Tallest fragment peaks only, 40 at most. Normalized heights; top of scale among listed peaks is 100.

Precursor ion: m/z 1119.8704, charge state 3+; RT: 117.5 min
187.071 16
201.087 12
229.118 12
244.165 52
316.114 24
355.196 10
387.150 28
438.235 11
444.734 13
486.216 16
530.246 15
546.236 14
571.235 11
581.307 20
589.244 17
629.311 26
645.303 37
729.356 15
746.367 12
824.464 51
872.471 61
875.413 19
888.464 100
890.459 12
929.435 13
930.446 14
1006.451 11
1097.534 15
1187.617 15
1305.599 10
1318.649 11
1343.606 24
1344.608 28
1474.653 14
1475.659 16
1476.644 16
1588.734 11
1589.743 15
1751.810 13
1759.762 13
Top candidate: LDTDSGIASYAAPEKDLYEMGEIPPM[+15.9949]GFVPK (tentative)
Precursor neutral mass: 3356.589 Da
Fragment annotation: 244.165 [y2], 888.464 [y8], 444.734 [y8^2], 1187.617 [y11], 1318.649 [y12], 229.118 [b2], 589.244 [b6], 824.464 [y8-CH4SO], 571.235 [b6-H2O], 355.196 [internal PEK], 546.236 [internal PPM[+15.9949]GF], 645.303 [internal PPM[+15.9949]GFV], 746.367 [internal PEKDLY]

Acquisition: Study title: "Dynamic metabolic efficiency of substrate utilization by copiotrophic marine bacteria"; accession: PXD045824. Species in the dataset: Alteromonas macleodii and Ruegeria pomeroyi DSS-3. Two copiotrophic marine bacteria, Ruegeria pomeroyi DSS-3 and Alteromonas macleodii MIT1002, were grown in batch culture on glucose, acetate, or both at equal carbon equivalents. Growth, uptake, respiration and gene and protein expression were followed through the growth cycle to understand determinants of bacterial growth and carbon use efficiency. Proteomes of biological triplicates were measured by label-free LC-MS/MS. Sample conditions: strain: DSS-3; material: cells; medium: acetate. The enzyme used for digestion was trypsin. The instrument in this experiment was Orbitrap Fusion.